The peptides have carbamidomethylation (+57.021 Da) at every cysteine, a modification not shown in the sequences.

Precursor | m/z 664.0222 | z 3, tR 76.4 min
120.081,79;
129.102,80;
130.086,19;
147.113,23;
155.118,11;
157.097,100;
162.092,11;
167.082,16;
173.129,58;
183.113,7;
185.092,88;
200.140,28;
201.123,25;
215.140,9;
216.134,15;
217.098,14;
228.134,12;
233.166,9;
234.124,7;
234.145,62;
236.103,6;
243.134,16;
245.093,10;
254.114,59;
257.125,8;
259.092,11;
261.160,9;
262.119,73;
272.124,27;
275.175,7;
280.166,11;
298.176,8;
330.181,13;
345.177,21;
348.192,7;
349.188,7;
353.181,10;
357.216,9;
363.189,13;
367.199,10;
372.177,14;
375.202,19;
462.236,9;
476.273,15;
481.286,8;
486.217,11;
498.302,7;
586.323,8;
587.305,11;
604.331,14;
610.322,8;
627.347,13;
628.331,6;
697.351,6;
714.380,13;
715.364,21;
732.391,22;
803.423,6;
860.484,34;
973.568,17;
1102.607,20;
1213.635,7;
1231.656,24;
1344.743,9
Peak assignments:
imm. F	120.081
y1-18	129.102
y1-17	130.086
y1	147.113
a2	157.097
b2-18	167.082
internal SI-28	173.129
internal SI-18	183.113
b2	185.092
internal NI-28	200.140
internal SI	201.123
internal IE-28	215.140
y2-18	216.134
internal NI	228.134
internal IF-28	233.166
internal FN-28	234.124
y2	234.145
internal IE	243.134
b3-18	254.114
internal QQ	257.125
internal EE	259.092
internal IF	261.160
internal FN	262.119
b3	272.124
internal PSI-18	280.166
internal PSI	298.176
internal SIF-18	330.181
y3-18	345.177
internal SIF	348.192
y3	363.189
b4-18	367.199
internal IEE	372.177
internal IFN	375.202
internal SIFN	462.236
y4	476.273
internal NIEE	486.217
internal IKQQ	498.302
y5-18	586.323
y5-17	587.305
y5	604.331
y6-18	714.380
y6-17	715.364
y6	732.391
y13^2	803.423
y7	860.484
y8	973.568
y9	1102.607
y10-18	1213.635
y10	1231.656
y11	1344.743
Peptide matches: {"SPSIFNIEEIKQQLESK": 0.99}
Theoretical neutral mass: 1989.0419 Da
Cleavages seen: 14 of 16
From protein: Lipoprotein (TDE_2164, Q73KQ3)
Residues: 64-80
Neutral mass: 1989.045 Da
Residues whose order the peaks leave open: S1-P2, F5-N6

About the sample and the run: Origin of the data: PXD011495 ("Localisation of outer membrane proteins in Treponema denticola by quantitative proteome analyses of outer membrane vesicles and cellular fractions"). Organism(s): Treponema denticola ATCC 35405. The sample: strain: ATCC 35405. Protein cleavage by trypsin. Acquired on Q Exactive with HCD.